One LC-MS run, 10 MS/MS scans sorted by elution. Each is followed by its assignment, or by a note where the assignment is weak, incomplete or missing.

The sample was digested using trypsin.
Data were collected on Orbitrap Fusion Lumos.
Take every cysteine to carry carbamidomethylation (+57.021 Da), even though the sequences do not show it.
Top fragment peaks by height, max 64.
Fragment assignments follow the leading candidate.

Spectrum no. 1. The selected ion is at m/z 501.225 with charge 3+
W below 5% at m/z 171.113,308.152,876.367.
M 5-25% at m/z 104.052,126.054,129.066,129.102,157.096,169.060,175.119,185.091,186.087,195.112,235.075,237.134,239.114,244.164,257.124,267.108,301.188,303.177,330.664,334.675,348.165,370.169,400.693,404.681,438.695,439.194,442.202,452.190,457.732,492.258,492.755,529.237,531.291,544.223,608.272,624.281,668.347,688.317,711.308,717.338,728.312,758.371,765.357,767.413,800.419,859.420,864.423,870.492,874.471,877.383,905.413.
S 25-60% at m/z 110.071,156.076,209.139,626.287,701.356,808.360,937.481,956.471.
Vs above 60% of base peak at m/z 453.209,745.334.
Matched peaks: none
Best hit: not identified
Measured neutral mass: 1500.653 Da

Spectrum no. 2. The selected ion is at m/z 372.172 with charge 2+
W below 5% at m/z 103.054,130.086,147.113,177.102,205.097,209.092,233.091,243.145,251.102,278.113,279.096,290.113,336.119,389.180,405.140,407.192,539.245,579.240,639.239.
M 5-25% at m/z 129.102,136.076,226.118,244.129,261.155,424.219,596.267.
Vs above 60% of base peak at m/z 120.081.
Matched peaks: none
Best hit: no confident match
Measured neutral mass: 742.329 Da

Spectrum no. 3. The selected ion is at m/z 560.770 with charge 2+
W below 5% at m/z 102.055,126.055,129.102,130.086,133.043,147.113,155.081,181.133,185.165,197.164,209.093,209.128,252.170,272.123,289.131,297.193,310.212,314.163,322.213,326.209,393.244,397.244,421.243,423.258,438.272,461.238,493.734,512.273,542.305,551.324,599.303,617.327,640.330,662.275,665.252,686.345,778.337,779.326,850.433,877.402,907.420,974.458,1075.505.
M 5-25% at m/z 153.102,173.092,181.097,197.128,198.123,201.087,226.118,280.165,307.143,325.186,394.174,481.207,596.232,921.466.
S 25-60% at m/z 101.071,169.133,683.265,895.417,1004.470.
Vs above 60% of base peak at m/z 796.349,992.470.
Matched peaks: none
Best hit: none found
Measured neutral mass: 1119.525 Da

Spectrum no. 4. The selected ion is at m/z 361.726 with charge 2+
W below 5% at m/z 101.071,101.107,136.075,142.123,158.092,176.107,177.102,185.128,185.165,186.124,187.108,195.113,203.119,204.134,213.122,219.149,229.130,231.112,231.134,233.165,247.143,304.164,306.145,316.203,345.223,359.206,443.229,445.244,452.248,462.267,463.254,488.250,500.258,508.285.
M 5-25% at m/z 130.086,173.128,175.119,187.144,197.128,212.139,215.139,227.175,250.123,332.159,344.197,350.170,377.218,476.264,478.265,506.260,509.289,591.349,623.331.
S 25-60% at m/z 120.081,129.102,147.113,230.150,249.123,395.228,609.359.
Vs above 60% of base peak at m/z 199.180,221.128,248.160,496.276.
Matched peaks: none
Best hit: unknown
Measured neutral mass: 721.437 Da

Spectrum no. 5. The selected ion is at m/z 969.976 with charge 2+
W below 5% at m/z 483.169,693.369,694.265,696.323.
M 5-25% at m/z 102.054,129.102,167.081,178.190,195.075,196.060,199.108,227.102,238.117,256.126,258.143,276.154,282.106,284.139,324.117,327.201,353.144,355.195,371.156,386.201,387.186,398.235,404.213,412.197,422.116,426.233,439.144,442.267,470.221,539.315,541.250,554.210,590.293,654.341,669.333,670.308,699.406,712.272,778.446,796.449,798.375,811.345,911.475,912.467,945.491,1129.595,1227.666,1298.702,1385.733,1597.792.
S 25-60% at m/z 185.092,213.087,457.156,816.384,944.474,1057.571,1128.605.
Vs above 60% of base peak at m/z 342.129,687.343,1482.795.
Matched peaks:
102.054 immonium E
129.102 y1-H2O
185.092 a2
195.075 b2-H2O
199.108 int PE-CO
213.087 b2
227.102 int PE
238.117 int PSA-H2O
256.126 int PSA
258.143 y2-H2O
276.154 y2
284.139 int PW
324.117 b3-H2O
342.129 b3
355.195 int KEP
371.156 int DPSA
386.201 y3-H2O
387.186 y3-NH3
404.213 y3
412.197 int PWQ
426.233 int PSAVA
439.144 b4-H2O
442.267 int ALKE
457.156 b4
539.315 int PSAVAL
554.210 b5
590.293 y4
669.333 y5-H2O
670.308 y5-NH3
687.343 y5
693.369 y12++
694.265 b7-H2O
712.272 b7
798.375 y6-H2O
811.345 b8
816.384 y6
912.467 y16++
944.474 y7
1057.571 y8
1128.605 y9
1227.666 y10
1298.702 y11
1385.733 y12
1482.795 y13
1597.792 y14
Best hit: DPEDPSAVALKEPWQEK (99%)
Measured neutral mass: 1937.937 Da

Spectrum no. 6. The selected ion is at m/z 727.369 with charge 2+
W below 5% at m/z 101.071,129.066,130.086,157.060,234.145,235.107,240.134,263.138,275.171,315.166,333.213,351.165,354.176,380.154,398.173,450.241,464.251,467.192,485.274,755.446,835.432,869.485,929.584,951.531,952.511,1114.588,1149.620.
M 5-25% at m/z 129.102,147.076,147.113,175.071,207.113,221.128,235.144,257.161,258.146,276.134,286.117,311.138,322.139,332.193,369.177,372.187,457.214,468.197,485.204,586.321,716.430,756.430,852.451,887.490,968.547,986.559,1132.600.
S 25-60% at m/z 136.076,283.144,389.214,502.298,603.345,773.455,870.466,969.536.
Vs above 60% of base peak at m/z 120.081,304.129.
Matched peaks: none
Best hit: unidentified
Measured neutral mass: 1452.723 Da

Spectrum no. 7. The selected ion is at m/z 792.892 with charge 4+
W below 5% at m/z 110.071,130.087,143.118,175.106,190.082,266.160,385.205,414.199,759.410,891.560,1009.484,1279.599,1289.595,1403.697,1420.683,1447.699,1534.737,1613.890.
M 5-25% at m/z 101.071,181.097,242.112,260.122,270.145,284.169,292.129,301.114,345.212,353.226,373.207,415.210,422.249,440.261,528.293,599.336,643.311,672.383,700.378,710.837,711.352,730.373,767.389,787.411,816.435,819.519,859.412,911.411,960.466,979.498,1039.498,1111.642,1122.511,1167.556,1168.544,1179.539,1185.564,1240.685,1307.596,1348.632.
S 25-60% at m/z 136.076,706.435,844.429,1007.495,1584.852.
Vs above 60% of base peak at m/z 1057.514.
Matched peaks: none
Best hit: unknown
Measured neutral mass: 3167.539 Da

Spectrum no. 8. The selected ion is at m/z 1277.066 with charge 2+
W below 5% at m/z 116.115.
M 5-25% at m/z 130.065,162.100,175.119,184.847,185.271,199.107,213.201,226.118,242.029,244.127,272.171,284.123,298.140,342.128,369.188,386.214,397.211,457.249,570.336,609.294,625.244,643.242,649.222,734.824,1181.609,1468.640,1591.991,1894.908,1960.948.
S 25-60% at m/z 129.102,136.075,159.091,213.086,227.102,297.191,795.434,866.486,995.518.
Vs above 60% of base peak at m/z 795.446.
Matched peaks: none
Best hit: unknown
Measured neutral mass: 2552.117 Da

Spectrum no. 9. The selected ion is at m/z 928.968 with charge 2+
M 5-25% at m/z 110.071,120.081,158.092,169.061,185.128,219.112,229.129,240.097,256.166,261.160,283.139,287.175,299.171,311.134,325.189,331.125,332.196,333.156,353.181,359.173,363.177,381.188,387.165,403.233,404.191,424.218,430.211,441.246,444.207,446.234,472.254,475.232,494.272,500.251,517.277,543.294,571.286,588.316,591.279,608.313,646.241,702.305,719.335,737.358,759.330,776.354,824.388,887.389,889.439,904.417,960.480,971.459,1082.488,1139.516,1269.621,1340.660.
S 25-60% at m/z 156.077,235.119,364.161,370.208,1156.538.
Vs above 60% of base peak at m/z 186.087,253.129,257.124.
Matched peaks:
110.071 immonium H
120.081 immonium F
353.181 b4-NH3
370.208 b4
424.218 b5-NH3
441.246 b5
571.286 b6-NH3
588.316 b6
1139.516 y9-NH3
1156.538 y9
1269.621 y10
Best hit: SGKPAFIYHHSQDIEK (40%); anything else (60%)
Measured neutral mass: 1855.921 Da

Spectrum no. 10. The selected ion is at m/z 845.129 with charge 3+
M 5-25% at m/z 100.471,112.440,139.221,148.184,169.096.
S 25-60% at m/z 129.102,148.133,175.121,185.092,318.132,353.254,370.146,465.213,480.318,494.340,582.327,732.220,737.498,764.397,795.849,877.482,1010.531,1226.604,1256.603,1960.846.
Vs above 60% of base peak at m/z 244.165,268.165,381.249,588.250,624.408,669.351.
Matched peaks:
129.102 y1-H2O
244.165 y2
268.165 int PVA
381.249 int AVLP
582.327 b6
588.250 int PPFMD
624.408 y6
669.351 b7
737.498 y7
1010.531 b10
1256.603 b12
Best hit: KEGPVASPPFMDLEQAVLPAVIPK (90%)
Measured neutral mass: 2532.365 Da